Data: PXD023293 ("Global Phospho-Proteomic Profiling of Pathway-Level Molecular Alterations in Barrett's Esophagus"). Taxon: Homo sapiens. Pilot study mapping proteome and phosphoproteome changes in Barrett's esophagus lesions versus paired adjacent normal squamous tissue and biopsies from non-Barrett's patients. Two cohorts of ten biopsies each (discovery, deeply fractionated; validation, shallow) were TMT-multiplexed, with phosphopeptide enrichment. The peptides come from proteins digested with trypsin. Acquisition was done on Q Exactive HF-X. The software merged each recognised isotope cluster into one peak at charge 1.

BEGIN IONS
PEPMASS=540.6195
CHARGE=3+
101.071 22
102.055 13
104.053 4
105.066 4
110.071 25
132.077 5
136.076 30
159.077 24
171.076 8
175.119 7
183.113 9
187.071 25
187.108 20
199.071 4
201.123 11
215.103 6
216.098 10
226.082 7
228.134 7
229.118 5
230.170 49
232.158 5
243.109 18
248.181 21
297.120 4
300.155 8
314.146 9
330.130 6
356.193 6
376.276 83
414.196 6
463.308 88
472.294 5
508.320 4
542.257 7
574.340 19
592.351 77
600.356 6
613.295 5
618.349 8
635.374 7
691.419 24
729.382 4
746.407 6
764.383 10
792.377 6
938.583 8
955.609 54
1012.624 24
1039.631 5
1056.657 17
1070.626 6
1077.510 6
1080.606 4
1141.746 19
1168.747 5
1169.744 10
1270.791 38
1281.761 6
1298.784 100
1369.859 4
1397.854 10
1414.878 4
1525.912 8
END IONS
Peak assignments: 376.276 = y1 +K[+229.1629] | 463.308 = y2 +S | 232.158 = y2++ | 592.351 = y3 +E | 691.419 = y4 +V | 187.071 = b2 +DA | 300.155 = b3 +L | 414.196 = b4 +N | 542.257 = b5 +Q | 613.295 = b6 +A | 574.340 = y3-H2O | 159.077 = a2 | 314.146 = internal NQA | 356.193 = internal LNQ | 101.071 = Q immonium | 102.055 = E immonium | 230.170 = cleaved tag
Proposed peptide: DALNQATSQVESK[+229.1629]
P(correct): 0.99
PTMs: a TMT 6/10/11-plex tag on K13; Molecular formula: C64[13C]4H115N18[15N]O26; Error: +0.1 ppm; Protein match: Ribosome-binding protein 1 (RRBP1, Q9P2E9); Position in protein: 807-819; Protein's organism: Homo sapiens; Residues whose order the peaks leave open: D1-A2, T7-Q9